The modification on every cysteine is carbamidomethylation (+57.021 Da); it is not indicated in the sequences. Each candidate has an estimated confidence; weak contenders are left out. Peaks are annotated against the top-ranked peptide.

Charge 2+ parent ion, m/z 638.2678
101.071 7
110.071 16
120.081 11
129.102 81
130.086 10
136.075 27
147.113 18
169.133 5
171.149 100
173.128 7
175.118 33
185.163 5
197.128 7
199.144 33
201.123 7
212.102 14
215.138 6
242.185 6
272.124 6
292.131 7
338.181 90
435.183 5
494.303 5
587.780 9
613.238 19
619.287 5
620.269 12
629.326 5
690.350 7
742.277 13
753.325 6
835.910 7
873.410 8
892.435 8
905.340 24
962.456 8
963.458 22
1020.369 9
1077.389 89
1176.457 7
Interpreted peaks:
175.118	y1
613.238	y4
742.277	y5
905.340	y6
1020.369	y7
1077.389	y8
1176.457	y9
199.144	b2
171.149	a2
272.124	int VGD
435.183	int VGDY
136.075	imm Y
Plausible peptides:
- VVGDYEYCDR 99%
Explained intensity: 48%; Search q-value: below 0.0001; Protein's organism: Nasonia vitripennis; Precursor neutral mass: 1274.521 Da; Order taken from the database: Y7-D9

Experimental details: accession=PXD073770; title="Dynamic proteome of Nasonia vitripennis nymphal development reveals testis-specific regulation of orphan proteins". The sample under study is from Nasonia vitripennis. The digestion used trypsin. Acquired on Q Exactive HF.